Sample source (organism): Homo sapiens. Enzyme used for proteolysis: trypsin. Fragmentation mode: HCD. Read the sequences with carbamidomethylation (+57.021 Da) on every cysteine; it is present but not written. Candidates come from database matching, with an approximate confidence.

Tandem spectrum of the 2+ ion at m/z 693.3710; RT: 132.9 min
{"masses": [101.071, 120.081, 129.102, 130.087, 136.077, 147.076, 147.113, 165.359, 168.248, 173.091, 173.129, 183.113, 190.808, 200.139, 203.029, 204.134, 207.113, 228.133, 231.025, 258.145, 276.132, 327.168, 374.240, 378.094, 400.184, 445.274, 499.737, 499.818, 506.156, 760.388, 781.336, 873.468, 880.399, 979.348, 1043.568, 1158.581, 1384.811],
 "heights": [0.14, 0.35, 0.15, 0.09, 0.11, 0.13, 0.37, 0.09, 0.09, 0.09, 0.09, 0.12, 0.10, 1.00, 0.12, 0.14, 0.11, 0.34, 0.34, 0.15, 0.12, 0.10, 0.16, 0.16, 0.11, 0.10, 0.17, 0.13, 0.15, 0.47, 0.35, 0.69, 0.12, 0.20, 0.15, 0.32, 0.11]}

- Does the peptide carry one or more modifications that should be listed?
  Yes, the peptide has deamidation on N3.

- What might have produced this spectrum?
  NLN(+0.98)GILADEAGLGK
Assignment confidence: fairly high, 90%

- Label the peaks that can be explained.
  129.102,y1-H2O
130.087,y1-NH3
147.113,y1
200.139,a2
204.134,y2
228.133,b2
374.240,y4
400.184,b4
445.274,y5
760.388,y8
873.468,y9
1043.568,y11
1158.581,y12

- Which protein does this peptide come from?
  E1A-binding protein p400 (EP400, Q96L91), residues 1109 to 1122.

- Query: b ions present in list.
  b2 and b4.

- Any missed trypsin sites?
  Missed sites: 0.